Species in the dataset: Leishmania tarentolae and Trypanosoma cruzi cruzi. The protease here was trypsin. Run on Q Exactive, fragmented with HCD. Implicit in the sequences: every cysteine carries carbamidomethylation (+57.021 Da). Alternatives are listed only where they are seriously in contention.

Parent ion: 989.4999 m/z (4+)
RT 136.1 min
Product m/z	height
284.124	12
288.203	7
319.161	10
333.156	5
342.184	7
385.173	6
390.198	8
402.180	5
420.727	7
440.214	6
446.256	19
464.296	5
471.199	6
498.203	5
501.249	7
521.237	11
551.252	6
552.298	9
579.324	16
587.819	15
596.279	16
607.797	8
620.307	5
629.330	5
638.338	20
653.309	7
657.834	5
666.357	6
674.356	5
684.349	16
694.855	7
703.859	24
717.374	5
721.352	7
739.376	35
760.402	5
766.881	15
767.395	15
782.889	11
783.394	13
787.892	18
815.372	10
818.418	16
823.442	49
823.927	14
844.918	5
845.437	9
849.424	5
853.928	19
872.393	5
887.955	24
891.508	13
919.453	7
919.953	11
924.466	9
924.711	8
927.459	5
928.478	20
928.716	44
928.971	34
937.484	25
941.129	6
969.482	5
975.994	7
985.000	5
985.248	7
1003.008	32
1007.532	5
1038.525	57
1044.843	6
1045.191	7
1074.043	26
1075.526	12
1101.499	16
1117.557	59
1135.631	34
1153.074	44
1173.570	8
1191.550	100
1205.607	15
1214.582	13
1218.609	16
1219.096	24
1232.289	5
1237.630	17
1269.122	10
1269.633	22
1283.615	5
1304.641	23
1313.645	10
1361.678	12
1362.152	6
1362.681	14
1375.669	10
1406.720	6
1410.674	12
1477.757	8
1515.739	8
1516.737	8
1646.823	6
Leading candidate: MLPPIRDPSKPDATMASAAMVELPAFFTERPPWER
Posterior probability: 99%
Modifications: none
Monoisotopic mass: 3953.9631 Da
Matched intensity: 46%
Cleavages seen: 20 of 34
From protein: Pentacotripeptide-repeat region of PRORP domain-containing protein (LtaPh_2904451, A0A640KL19)
Protein positions: 412-446
Species: Leishmania tarentolae
Observed mass: 3953.970 Da
Marked peaks: internal PDA (284.124), b3 (342.184), internal PDAT (385.173), y6++ (420.727), internal PPIR (464.296), internal PPIRD (579.324), internal PIRDPS (666.357), b12++ (674.356), y5 (684.349), b14++ (760.402), y12++ (766.881), b7 (823.442), y14++ (887.955), y15-H2O++ (928.478), y15-NH3++ (928.971), y15++ (937.484), y7 (969.482), b19++ (975.994), parent-H2O++++ (985.000), parent-NH3++++ (985.248), y16++ (1003.008), b9 (1007.532), y17++ (1038.525), y28+++ (1044.843), y18++ (1074.043), y19++ (1117.557), b10 (1135.631), y20++ (1153.074), y21++ (1218.609), y33+++ (1237.630), y22++ (1269.122), y22++ isotope (1269.633), y23++ (1304.641), y24++ (1362.152), y25++ (1410.674), y12-NH3 (1515.739), y12-NH3 isotope (1516.737)